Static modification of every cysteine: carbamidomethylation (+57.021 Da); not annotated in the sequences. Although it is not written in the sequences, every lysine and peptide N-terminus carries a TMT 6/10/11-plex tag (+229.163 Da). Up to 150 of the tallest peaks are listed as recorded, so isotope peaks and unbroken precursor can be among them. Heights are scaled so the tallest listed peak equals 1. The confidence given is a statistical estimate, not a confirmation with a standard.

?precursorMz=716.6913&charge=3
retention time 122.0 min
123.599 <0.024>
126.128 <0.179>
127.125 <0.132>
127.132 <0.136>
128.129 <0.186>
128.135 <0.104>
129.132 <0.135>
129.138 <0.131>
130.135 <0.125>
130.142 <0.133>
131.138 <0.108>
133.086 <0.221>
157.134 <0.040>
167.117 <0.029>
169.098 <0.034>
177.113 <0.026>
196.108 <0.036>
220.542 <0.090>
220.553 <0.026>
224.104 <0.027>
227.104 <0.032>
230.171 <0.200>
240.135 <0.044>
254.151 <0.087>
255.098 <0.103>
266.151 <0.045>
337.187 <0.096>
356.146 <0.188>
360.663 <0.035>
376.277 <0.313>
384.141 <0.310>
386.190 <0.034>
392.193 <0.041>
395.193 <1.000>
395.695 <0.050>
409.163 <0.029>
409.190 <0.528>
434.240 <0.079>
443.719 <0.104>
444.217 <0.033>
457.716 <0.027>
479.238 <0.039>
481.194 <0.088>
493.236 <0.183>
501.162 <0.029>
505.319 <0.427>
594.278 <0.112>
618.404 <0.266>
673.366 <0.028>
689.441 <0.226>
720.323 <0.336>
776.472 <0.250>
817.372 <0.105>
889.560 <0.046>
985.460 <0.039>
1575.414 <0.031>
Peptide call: REAFAT[Phospho]QGTADWEK 0.85
Mods: phosphorylation on T6
Calculated monoisotopic mass: 2147.0454 Da
Share of listed intensity explained: 54%
Backbone bonds with an ion: 4 of 13
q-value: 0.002
Species: Mus musculus
Order taken from the database: R1-E2, A3-T6, Q7-W12
Peak labels: 126.128: reporter; 127.125: reporter; 127.132: reporter; 128.129: reporter; 128.135: reporter; 129.132: reporter; 129.138: reporter; 130.135: reporter; 130.142: reporter; 131.138: reporter; 230.171: whole tag; 376.277: y1; 395.193: y4-NH3^2+; 395.695: y4-NH3^2+ iso1; 493.236: b6^2+; 505.319: y2; 720.323: b11-H2O^2+; 817.372: y12^2+; 985.460: b6

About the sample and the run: Species sampled: Mus musculus. Protein digestion was performed with trypsin. MS/MS fragmentation: HCD.